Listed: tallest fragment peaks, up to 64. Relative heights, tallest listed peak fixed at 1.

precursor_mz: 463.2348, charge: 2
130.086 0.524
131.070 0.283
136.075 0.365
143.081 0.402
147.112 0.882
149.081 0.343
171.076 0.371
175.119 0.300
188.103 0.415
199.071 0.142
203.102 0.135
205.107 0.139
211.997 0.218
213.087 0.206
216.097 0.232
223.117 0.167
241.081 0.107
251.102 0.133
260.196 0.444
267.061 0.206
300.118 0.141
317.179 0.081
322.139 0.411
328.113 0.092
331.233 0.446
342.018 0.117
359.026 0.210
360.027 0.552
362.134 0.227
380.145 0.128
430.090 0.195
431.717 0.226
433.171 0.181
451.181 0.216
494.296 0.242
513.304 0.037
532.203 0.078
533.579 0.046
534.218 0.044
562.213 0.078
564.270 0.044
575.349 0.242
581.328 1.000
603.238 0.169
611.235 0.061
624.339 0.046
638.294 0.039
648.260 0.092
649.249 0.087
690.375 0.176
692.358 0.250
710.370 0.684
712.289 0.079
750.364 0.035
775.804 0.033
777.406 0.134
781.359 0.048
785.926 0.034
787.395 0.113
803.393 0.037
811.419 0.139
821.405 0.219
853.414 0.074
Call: NTESYAIK
Confidence: very high
Chemical formula: C40H64N10O15; Intensity explained: 53%; Bonds covered: 7 of 7; From protein: Telomere-associated protein RIF1 (Rif1, Q6PR54); Residues: 1725-1732; Precursor neutral mass: 924.455 Da; Order not fixed by the main ion series: none
Fragment assignments: 147.11 = y1, 260.20 = y2, 331.23 = y3, 494.30 = y4, 581.33 = y5, 710.37 = y6, 811.42 = y7, 216.10 = b2, 130.09 = y1-NH3, 692.36 = y6-H2O, 199.07 = b2-NH3, 328.11 = b3-NH3, 648.26 = b6-H2O, 649.25 = b6-NH3, 188.10 = a2, 251.10 = int. SY, 322.14 = int. SYA, 362.13 = int. ESY-H2O, 380.15 = int. ESY, 451.18 = int. ESYA, 136.08 = Y immonium

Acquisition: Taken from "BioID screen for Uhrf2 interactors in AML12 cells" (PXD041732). Taxon: Mus musculus. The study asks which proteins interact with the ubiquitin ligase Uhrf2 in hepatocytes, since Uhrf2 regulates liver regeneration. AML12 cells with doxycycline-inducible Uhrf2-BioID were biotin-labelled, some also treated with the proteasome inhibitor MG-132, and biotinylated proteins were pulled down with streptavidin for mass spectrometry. Sample conditions: strain: AML12; material: hepatocyte cell line cells; genotype: doxycycline-inducible Uhrf2-BioID; treatment: doxycycline + MG-132; dose: doxycycline 10 ug/ml, MG-132 5 uM; medium: DMEM, 10% FBS, 1% penicillin/streptomycin, 50 uM biotin; extract: streptavidin pull-down of biotinylated proteins. Proteins were cut into peptides with trypsin. Instrument: Q Exactive HF.